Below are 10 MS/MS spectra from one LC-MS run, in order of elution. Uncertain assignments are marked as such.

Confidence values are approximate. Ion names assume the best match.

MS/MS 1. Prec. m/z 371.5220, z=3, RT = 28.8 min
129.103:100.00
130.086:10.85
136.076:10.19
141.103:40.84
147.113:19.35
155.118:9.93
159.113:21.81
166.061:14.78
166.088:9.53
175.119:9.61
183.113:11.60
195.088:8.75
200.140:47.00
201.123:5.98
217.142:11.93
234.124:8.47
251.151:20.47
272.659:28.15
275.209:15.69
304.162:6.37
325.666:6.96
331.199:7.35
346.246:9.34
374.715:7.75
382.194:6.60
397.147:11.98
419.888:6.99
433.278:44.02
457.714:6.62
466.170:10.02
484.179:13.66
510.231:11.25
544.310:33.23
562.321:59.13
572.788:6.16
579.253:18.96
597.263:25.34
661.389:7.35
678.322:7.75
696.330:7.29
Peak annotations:
- y1, 175.12
- y2, 304.16
- y7++, 457.71
First choice: VVHEAC[Carbamidomethyl]IER
Confidence: highly likely, 90%
Alternative assignments: none
Backbone bonds with an ion: 3 of 8 | Precursor neutral mass: 1111.544 Da | Order not shown by the fragments: H3-I7
Likely interfering peptide: NIIHGSDSVESAKK, charge 4, m/z 371.95; its peaks: y1 147.11, y2 275.21, y3 346.25, y4 433.28, y5 562.32, y6 661.39

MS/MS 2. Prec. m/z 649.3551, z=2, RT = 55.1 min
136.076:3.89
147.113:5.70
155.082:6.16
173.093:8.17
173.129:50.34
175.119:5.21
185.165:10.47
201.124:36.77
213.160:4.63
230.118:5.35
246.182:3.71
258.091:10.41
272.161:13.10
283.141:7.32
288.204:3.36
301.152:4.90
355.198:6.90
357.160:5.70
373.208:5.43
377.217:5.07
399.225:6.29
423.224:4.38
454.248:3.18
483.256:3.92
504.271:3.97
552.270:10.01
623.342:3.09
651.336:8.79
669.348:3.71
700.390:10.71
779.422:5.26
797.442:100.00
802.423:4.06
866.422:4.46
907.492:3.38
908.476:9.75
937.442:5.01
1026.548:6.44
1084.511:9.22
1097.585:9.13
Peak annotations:
- y1, 147.11
- int AT-H2O, 155.08
- int AT, 173.09
- a2, 173.13
- b2, 201.12
- y2, 246.18
- b3, 272.16
- int ATQ-H2O, 283.14
- int ATQ, 301.15
- b4-H2O, 355.20
- b4, 373.21
- y7++, 399.23
- int PPVE, 423.22
- y8-H2O++, 454.25
- b5-H2O, 483.26
- y4, 504.27
- int PPVEE, 552.27
- int PPVEEV, 651.34
- y6, 700.39
- y7, 797.44
- y8-H2O, 907.49
- y8-NH3, 908.48
- y9, 1026.55
- y10, 1097.59
First choice: SIATQPPVEEVK
Confidence: almost certain, 99%
Alternative assignments: none
Backbone bonds with an ion: 8 of 11 | Precursor neutral mass: 1296.696 Da | Order not shown by the fragments: S1-I2, P7-V8

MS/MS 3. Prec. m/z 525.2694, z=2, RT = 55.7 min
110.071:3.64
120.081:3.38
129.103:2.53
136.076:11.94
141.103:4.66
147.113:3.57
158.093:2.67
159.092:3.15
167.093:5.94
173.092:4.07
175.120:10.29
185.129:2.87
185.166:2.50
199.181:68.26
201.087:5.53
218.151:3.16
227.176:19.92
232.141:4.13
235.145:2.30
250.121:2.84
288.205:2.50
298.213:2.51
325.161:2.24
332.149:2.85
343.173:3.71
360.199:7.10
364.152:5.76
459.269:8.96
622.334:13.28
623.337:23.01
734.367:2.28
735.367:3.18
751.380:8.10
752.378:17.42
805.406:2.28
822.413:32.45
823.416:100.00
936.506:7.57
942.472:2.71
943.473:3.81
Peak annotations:
- y1-H2O, 129.10
- y1, 147.11
- y2, 218.15
- y7, 735.37
First choice: QSVDMSALAK
Confidence: highly likely, 90%
Alternative assignments: none
Backbone bonds with an ion: 3 of 9 | Precursor neutral mass: 1048.524 Da | Order not shown by the fragments: Q1-V3, D4-L8

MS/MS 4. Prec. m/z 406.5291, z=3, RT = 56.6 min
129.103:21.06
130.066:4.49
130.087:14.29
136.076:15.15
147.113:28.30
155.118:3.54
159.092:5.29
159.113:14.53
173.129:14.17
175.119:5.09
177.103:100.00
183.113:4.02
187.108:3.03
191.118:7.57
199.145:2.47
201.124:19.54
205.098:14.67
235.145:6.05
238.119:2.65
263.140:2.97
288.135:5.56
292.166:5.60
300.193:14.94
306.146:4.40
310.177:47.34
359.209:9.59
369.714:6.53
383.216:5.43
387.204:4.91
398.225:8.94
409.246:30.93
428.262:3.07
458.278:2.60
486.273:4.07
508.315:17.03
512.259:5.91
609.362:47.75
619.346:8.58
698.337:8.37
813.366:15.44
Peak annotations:
- immonium W, 159.09
- y1, 175.12
- a2, 191.12
- b3-H2O, 288.14
- b3, 306.15
- y3, 383.22
- b4-H2O, 387.20
- y4, 512.26
- y5, 698.34
- y6, 813.37
First choice: FASVDWEHAR
Confidence: highly likely, 90%
Alternative assignments: none
Backbone bonds with an ion: 6 of 9 | Precursor neutral mass: 1216.565 Da | Order not shown by the fragments: F1-S3, H8-A9

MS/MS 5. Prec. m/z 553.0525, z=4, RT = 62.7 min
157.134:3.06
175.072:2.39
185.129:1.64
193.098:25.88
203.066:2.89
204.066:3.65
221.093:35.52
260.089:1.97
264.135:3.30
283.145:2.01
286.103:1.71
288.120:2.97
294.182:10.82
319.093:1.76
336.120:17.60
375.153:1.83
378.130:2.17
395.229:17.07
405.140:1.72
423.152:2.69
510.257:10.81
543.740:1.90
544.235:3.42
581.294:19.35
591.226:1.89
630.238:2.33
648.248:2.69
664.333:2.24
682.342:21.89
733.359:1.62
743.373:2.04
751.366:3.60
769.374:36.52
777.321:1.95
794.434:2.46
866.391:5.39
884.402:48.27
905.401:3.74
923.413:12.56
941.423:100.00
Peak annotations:
- a2, 157.13
- b2, 185.13
First choice: LASGVAVLHVGGSSEVEVNEKK
Confidence: about even, 60%
Alternative assignments: none
Precursor neutral mass: 2208.181 Da

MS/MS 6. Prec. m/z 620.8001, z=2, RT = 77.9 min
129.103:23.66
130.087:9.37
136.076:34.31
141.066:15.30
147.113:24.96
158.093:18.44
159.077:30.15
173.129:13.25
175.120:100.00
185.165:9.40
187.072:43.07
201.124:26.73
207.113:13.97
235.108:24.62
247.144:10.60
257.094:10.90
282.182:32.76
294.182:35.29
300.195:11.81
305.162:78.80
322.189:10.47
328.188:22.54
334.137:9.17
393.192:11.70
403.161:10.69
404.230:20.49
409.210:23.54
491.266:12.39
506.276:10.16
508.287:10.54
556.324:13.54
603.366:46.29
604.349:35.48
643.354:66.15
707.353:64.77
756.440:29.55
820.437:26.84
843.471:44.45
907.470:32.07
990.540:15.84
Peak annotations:
- y1-NH3, 158.09
- a2, 159.08
- y1, 175.12
- b2, 187.07
- b3, 334.14
- y3, 393.19
- b4-H2O, 403.16
- y4, 506.28
- y5-CH4SO, 556.32
- y6-CH4SO, 643.35
- y6, 707.35
- y7-CH4SO, 756.44
- y7, 820.44
- y8-CH4SO, 843.47
- y8, 907.47
- y9-CH4SO, 990.54
First choice: GEFSLSNLM[Oxidation]AR
Confidence: highly likely, 90%
Alternative assignments: none
Backbone bonds with an ion: 7 of 10 | Precursor neutral mass: 1239.586 Da | Order not shown by the fragments: G1-E2, S6-N7, M9-A10

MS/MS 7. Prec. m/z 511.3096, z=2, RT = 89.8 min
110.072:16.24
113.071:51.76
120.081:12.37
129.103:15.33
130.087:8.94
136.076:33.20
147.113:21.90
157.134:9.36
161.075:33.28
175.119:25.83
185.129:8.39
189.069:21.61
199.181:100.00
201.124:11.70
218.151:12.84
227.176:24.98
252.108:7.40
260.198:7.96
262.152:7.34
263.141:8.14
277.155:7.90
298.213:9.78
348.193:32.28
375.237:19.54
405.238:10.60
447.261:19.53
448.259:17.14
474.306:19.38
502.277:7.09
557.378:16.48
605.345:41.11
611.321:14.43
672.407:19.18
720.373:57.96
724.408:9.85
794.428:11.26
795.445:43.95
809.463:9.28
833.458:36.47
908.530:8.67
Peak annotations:
- y1-H2O, 129.10
- y1-NH3, 130.09
- immonium Y, 136.08
- y1, 147.11
- a2, 199.18
- y2-NH3, 201.12
- y2, 218.15
- b2, 227.18
- b3, 298.21
- int ALY, 348.19
- int ALYV, 447.26
- y4, 448.26
- y5, 611.32
- y6, 724.41
- y7, 795.45
- y8, 908.53
First choice: IIALYVMAK
Confidence: almost certain, 99%
Alternative assignments: none
Backbone bonds with an ion: 7 of 8 | Precursor neutral mass: 1020.605 Da | Order not shown by the fragments: V6-M7
Likely interfering peptide: GMLDMVISR, charge 2, m/z 511.26; its peaks: y1 175.12, b2 189.07, y2 262.15, y3 375.24, y4 474.31, y5 605.35, y6 720.37, y7 833.46

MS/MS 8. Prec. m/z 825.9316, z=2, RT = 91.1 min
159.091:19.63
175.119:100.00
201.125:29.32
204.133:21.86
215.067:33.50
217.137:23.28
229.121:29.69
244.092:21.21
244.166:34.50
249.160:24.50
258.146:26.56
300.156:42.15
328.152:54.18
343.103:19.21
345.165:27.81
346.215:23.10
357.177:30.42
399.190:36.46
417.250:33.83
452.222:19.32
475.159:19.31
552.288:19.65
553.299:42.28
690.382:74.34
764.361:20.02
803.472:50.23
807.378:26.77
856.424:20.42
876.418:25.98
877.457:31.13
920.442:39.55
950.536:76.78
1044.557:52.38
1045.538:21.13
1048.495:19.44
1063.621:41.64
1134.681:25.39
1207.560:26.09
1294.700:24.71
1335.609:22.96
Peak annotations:
- a2, 201.13
- b2, 229.12
- y2-NH3, 258.15
- int C[Carbamidomethyl]AL, 345.17
- y3, 346.22
- b3, 357.18
- y4, 417.25
- y7, 690.38
- y8, 803.47
- y9, 950.54
- y10, 1063.62
- y11, 1134.68
- y12, 1294.70
First choice: IDQC[Carbamidomethyl]ALFISSVAAQK
Confidence: almost certain, 99%
Alternative assignments: none
Backbone bonds with an ion: 9 of 14 | Precursor neutral mass: 1649.849 Da | Order not shown by the fragments: I1-D2, S9-V11, A13-K15

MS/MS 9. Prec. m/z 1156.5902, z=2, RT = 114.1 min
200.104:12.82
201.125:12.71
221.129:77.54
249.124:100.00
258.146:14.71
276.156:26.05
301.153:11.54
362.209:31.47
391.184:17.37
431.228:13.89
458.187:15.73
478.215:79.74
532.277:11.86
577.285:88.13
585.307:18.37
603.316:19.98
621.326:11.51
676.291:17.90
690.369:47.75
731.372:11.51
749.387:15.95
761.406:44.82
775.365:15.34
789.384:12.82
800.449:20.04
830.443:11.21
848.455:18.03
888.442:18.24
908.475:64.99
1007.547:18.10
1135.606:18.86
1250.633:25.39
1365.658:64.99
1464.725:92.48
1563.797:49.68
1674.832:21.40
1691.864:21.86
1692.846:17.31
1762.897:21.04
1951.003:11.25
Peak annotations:
- int AQ, 200.10
- int LS, 201.13
- a2, 221.13
- b2, 249.12
- y2-H2O, 258.15
- y2, 276.16
- int TAQ, 301.15
- b3, 362.21
- y3, 391.18
- b4-H2O, 431.23
- int VDDQ, 458.19
- y4, 478.22
- b5-H2O, 532.28
- y5, 577.29
- b6-H2O, 603.32
- b6, 621.33
- y6, 690.37
- b7-H2O, 731.37
- b7, 749.39
- y7, 761.41
- b8-H2O, 830.44
- b8, 848.46
- y8, 908.48
- y9, 1007.55
- y10, 1135.61
- y11, 1250.63
- y12, 1365.66
- y13, 1464.73
- y14, 1563.80
- y15-NH3, 1674.83
- y15, 1691.86
- y16, 1762.90
First choice: TFLSTAQVVDDQVFAIVSDEK
Confidence: almost certain, 99%
Alternative assignments: none
Backbone bonds with an ion: 17 of 20 | Precursor neutral mass: 2311.166 Da | Order not shown by the fragments: T1-F2, S4-T5, E20-K21

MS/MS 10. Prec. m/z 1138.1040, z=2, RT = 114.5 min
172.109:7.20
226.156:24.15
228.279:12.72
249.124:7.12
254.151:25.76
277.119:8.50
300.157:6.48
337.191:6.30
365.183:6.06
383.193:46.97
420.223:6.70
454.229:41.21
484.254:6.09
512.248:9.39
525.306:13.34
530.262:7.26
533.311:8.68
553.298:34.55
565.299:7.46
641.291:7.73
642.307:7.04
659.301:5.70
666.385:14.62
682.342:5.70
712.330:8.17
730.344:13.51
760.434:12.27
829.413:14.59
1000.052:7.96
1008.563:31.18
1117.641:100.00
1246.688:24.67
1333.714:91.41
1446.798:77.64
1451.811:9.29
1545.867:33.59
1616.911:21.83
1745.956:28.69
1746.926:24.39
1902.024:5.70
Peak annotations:
- a2, 249.12
- int PGV, 254.15
- b2, 277.12
- int VEA, 300.16
- int PGVE, 383.19
- y4, 420.22
- int PGVEA, 454.23
- b5-H2O, 512.25
- b5, 530.26
- y5, 533.31
- int PGVEAV, 553.30
- b6-H2O, 641.29
- b6, 659.30
- b7-H2O, 712.33
- b7, 730.34
- y7, 760.43
- b8, 829.41
- y19++, 1000.05
- y10, 1117.64
- y11, 1246.69
- y12, 1333.71
- y13, 1446.80
- y14, 1545.87
- y15, 1616.91
- y16, 1745.96
- y18, 1902.02
First choice: EFPGVEAVISEPFINILTSGR
Confidence: almost certain, 99%
Alternative assignments: none
Backbone bonds with an ion: 12 of 20 | Precursor neutral mass: 2274.193 Da | Order not shown by the fragments: E1-F2, G4-V5, P12-I14, N15-I16, T18-R21

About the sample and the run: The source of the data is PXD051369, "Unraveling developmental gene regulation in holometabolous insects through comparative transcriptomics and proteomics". The sample material stems from Bombyx mori. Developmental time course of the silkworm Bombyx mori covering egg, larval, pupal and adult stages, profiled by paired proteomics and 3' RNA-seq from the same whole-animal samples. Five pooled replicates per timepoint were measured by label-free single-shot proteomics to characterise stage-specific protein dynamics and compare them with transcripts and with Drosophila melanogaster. Sample details: material: whole animal; time: pupa, day 3 post-pupation; stage: pupa. The sample was digested using trypsin. Which instrument and fragmentation? Orbitrap Exploris 480 and HCD.